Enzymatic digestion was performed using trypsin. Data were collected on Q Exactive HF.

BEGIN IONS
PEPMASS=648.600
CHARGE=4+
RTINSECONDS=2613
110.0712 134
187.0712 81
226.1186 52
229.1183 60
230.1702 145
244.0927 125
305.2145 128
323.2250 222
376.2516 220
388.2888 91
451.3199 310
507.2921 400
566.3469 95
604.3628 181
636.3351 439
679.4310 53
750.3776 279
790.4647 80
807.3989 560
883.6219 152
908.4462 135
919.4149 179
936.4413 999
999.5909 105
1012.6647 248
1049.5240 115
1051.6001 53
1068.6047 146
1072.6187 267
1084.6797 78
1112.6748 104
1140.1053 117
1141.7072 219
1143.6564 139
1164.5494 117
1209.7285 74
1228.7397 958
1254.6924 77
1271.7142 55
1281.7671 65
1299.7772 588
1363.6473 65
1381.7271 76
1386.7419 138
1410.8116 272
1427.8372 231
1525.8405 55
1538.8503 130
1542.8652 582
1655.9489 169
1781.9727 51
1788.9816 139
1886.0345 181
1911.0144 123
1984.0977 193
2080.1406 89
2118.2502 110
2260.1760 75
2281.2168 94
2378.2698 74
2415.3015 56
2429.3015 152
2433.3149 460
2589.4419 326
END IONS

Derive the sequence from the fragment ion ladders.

Precursor (4+) at m/z 648.600: neutral mass 2590.371 Da.

Reading from the C-terminal end, the y series starts at water plus a proton (19.018):
y1 451.3199: +432.3021 = K(+304.21)
y2 883.6219: +432.3020 = K(+304.21)
y3 1012.6647: +129.0428 = E
y4 1141.7072: +129.0425 = E
y5 1228.7397: +87.0325 = S
y6 1299.7772: +71.0375 = A
y7 1427.8372: +128.0600 = Q
y8 1542.8652: +115.0280 = D
y9 1655.9489: +113.0837 = L/I
Gap from the last y ion to MH+: 935.43 = a gap that this step does not resolve

b series | from N-terminus | start H+ (1.007):
b1 376.2516: +375.2443 = A with the terminal +304.21
b2 507.2921: +131.0405 = M
b3 636.3351: +129.0430 = E
b4 750.3776: +114.0425 = N
b5 807.3989: +57.0213 = G
b6 936.4413: +129.0424 = E
b7 1049.5240: +113.0827 = L/I
b8 1164.5494: +115.0254 = D
b10 1363.6473: +199.0979 = maybe A + Q; order not shown

The spectrum matches (+304.21)-AMENGEIDQASEEK(+304.21)K(+304.21), whose calculated mass is 2590.373 Da. These steps cannot tell L from I.

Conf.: very strong
Explained peaks:
ion	m/z
GE internal	187.0712
ID internal	229.1183
EN internal	244.0927
tag ion	305.2145
b1	376.2516
y1	451.3199
b2	507.2921
b3	636.3351
b4	750.3776
b5	807.3989
y2	883.6219
a6	908.4462
b6-NH3	919.4149
b6	936.4413
y3	1012.6647
b7	1049.5240
y4	1141.7072
b8	1164.5494
y5	1228.7397
y6-H2O	1281.7671
y6	1299.7772
b10	1363.6473
y7-NH3	1410.8116
y7	1427.8372
y8-NH3	1525.8405
y8	1542.8652
y9	1655.9489